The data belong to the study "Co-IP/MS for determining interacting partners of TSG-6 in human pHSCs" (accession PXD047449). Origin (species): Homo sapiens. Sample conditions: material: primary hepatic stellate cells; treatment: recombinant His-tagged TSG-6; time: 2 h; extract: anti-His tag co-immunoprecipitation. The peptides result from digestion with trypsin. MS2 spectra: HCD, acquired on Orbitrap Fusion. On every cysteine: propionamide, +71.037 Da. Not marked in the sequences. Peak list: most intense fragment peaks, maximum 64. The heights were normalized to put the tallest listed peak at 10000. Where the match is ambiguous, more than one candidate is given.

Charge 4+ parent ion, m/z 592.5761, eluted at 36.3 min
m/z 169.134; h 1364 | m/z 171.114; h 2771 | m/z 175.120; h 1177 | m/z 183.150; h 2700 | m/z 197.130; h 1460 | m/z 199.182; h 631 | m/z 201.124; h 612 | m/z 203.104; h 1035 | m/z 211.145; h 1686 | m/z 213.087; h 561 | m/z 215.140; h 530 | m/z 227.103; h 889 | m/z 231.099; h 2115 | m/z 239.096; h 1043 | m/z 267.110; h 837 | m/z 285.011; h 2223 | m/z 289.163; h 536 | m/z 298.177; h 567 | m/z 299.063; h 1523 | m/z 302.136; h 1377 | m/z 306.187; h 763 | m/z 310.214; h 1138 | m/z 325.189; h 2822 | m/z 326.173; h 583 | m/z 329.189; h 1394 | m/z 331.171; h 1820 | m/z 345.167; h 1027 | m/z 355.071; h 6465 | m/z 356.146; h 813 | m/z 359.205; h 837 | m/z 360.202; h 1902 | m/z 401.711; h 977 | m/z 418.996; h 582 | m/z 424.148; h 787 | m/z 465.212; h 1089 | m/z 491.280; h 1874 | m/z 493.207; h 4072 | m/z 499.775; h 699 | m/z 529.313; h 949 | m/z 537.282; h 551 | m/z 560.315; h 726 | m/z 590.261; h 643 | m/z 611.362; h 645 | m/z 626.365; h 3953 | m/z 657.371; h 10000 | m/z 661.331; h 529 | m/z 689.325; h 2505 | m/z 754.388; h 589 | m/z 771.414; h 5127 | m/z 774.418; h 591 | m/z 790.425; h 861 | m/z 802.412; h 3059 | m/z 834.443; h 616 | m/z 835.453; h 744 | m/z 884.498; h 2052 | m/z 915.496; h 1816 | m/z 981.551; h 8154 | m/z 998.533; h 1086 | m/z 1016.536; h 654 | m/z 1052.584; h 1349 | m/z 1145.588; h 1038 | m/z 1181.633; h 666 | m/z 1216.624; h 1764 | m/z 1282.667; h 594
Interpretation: VAPEEHPVLLTEAPLNPK(lac)ANR, 0.75
Measured neutral mass: 2366.275 Da
What each peak is:
mz,ion
171.114,b2
175.120,y1
289.163,y2
302.136,internal TEA
310.214,internal PVL
325.189,internal PLN
329.189,y5++
356.146,internal PEE
360.202,y3
491.280,y8++
493.207,internal PEEH
560.315,y4
590.261,internal PEEHP
657.371,y5
689.325,internal PEEHPV
754.388,y6-NH3
771.414,y6
884.498,y7
981.551,y8
1052.584,y9
1181.633,y10